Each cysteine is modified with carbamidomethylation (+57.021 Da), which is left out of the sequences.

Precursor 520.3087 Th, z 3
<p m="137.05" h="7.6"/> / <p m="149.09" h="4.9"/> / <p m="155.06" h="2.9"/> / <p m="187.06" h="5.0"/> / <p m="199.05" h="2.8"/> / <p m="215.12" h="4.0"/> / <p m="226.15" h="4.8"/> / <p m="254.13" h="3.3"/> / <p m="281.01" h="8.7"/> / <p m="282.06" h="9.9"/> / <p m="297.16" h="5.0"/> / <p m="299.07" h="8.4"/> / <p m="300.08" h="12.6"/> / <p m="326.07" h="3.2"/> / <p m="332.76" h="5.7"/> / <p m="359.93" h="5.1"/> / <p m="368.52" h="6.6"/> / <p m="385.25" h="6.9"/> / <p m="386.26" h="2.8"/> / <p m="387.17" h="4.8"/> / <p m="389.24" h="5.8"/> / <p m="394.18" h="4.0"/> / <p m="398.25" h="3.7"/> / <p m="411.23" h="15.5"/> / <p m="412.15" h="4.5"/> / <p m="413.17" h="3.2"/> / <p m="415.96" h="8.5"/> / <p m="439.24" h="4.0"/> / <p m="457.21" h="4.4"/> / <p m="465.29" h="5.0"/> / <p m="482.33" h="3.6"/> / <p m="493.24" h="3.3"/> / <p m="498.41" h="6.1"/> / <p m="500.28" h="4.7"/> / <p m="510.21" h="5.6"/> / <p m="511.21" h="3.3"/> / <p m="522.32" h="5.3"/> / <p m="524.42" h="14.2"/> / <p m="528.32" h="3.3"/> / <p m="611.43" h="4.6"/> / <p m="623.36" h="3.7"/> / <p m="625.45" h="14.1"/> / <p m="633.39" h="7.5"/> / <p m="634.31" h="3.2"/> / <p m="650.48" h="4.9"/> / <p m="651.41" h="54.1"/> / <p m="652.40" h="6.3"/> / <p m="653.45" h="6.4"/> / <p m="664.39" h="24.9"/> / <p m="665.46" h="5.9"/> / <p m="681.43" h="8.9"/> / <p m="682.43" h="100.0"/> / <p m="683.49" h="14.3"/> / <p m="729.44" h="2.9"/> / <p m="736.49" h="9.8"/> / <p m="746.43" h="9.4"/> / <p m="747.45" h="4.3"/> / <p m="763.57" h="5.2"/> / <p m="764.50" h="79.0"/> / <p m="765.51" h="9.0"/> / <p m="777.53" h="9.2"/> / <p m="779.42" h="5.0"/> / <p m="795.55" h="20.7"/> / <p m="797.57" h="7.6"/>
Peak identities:
226.15 y2 +AK[+8.0142]
297.16 y3 +A
411.23 y4 +N
524.42 y5 +L
625.45 y6 +T
682.43 y7 +G
795.55 y8 +I
398.25 y8++
465.29 b4
522.32 b5 +G
651.41 b6 +E
764.50 b7 +L
777.53 y8-H2O
633.39 b6-H2O
746.43 b7-H2O
412.15 y4 isotope
634.31 b6-H2O isotope
652.40 b6 isotope
683.49 y7 isotope
765.51 b7 isotope
ID: K[+8.0142]QSLGELIGTLNAAK[+8.0142]
Probability: 0.99
PTMs: a heavy SILAC label on K1 and a heavy SILAC label on K15
Precursor error: -1.2 ppm
Share of listed intensity explained: 60%
Bond coverage: 10 of 14
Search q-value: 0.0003
Organism: Homo sapiens
Neutral mass: 1557.904 Da

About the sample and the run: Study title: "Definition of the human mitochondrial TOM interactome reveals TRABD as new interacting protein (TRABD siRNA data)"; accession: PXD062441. The origin of the sample is Homo sapiens. Experimental condition: strain: HEK293 Flp-In T-REx; material: whole cell lysate; medium: SILAC DMEM high glucose with 10% dialyzed FBS; time: 72 h after siRNA transfection; silac mix: TRABD siRNA versus non-targeting siRNA. The peptides result from digestion with trypsin. Recorded with HCD fragmentation (instrument: Orbitrap Ascend). Fragments were measured at unit resolution, so match them within 0.5 m/z.